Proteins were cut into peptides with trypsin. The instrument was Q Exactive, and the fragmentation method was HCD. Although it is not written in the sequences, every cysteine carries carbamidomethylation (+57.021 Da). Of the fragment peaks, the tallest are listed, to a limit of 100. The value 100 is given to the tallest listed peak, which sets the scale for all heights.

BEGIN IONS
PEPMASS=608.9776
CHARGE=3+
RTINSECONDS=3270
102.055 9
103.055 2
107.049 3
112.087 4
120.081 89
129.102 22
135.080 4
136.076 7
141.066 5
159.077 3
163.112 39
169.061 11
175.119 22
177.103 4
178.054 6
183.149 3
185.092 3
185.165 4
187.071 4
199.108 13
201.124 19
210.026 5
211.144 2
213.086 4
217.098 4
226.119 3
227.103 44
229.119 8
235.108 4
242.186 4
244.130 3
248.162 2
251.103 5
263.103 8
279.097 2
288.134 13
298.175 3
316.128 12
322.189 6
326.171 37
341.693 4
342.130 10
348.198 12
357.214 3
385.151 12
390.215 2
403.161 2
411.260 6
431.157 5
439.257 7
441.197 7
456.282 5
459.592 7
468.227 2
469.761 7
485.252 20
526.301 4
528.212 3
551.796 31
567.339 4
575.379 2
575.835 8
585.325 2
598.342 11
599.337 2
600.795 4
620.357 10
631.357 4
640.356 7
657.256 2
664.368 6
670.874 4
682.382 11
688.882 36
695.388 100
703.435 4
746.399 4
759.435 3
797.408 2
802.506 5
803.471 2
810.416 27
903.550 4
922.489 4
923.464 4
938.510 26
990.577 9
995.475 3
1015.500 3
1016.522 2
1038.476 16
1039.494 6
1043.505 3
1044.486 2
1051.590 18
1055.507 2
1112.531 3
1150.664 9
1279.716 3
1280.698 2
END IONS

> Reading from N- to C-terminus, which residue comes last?
R = arginine.

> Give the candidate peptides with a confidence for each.
EGFDPEVIKDPLYFR
Probability: 0.99
Also possible: none

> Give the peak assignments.
y1 (175.12); y2 (322.19); y3 (485.25); y4 (598.34); y5 (695.39); y5++ (348.20); y6 (810.42); y7 (938.51); y7++ (469.76); y8 (1051.59); y8++ (526.30); y9 (1150.66); y9++ (575.84); y10 (1279.72); y10++ (640.36); y11++ (688.88); y12++ (746.40); b2 (187.07); y3-NH3 (468.23); y10-H2O++ (631.36); b2-H2O (169.06); b3-H2O (316.13); b4-H2O (431.16); b5-H2O (528.21); b6-H2O (657.26); b10-H2O (1112.53); a1 (102.06); a2 (159.08); internal PL-CO (183.15); internal DP-CO (185.09); internal PE-CO (199.11); internal EV-CO (201.12); internal PL (211.14); internal DP (213.09); internal PE (227.10); internal EV (229.12); internal FD-CO (235.11); internal IK (242.19); internal KD (244.13); internal FD (263.10); internal PEV (326.17); internal DPE (342.13); internal IKD (357.21); internal PEVI (439.26); internal DPEV (441.20); internal VIKD (456.28); internal PEVIKD (682.38); imm. R-NH3 (112.09); imm. F (120.08); imm. Y (136.08)

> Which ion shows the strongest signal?
Peak at m/z 695.388, assigned y5: the last 5 residues (PLYFR), charge 1+.

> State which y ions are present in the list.
y1, y2, y3, y4, y5, y6, y7, y8, y9, y10, y11 and y12.

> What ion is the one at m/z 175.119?
m/z 175.119 corresponds to y1, i.e. the last residue (R), charge 1+.

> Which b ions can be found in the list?
b2.